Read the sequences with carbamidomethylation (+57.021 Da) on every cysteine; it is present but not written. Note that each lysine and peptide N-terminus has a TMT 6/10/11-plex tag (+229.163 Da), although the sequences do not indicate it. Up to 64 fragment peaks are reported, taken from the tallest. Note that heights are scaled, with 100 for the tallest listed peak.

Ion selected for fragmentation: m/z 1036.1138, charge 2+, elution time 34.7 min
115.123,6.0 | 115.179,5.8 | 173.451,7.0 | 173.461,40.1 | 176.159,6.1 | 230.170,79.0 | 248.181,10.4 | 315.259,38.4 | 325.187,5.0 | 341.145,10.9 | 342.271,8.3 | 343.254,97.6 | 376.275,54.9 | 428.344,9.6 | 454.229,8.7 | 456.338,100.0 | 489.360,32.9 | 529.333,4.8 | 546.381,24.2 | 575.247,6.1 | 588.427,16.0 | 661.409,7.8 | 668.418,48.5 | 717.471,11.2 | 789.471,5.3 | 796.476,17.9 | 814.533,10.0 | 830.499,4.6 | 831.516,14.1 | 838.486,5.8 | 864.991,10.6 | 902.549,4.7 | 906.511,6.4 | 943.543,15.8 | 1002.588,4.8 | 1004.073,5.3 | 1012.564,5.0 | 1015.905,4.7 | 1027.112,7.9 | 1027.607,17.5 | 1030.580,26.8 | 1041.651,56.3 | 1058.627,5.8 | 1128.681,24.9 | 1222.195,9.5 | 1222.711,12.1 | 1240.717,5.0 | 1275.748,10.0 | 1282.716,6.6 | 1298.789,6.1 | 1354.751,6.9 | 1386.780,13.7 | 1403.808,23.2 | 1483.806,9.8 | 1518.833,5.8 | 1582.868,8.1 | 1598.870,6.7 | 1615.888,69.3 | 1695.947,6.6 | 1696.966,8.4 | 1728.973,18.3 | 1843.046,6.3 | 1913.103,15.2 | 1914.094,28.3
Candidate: ILPDQFSPLNEVLK - confident, 99%
Mods: only the fixed ones
Error: -0.0 ppm
Share of listed intensity explained: 78%
From protein: DmX-like protein 1 (DMXL1, Q9Y485)
Position in protein: 3007-3020
Residues whose order the peaks leave open: P8-L9
Marked peaks:
230.170 whole tag
315.259 a1
325.187 PLN internal
341.145 PDQ internal
343.254 b1
376.275 y1
428.344 a2
454.229 LPDQ internal
456.338 b2
489.360 y2
575.247 PDQFS internal
588.427 y3
668.418 b4
717.471 y4
796.476 b5
831.516 y5
864.991 y13++
943.543 b6
1002.588 a7
1012.564 b7-H2O
1027.112 precursor-H2O++
1027.607 precursor-NH3++
1030.580 b7
1041.651 y7
1128.681 y8
1222.711 b9-H2O
1240.717 b9
1275.748 y9
1354.751 b10
1386.780 y10-NH3
1403.808 y10
1483.806 b11
1518.833 y11
1582.868 b12
1598.870 y12-NH3
1615.888 y12
1695.947 b13
1728.973 y13

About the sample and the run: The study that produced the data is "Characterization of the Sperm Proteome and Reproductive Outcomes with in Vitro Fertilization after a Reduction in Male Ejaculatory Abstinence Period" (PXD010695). Sample from Homo sapiens. The study asks why semen from a short ejaculatory abstinence gives better sperm quality and IVF outcomes. Normal men gave a semen sample after 3–7 days of abstinence and a second one after 1–3 hours, and sperm proteomes and protein lysine modifications were compared between the two abstinence periods. The sample: material: sperm from semen; clinical group: normal. The proteins had been digested by trypsin. Which instrument and fragmentation? Orbitrap Fusion and HCD.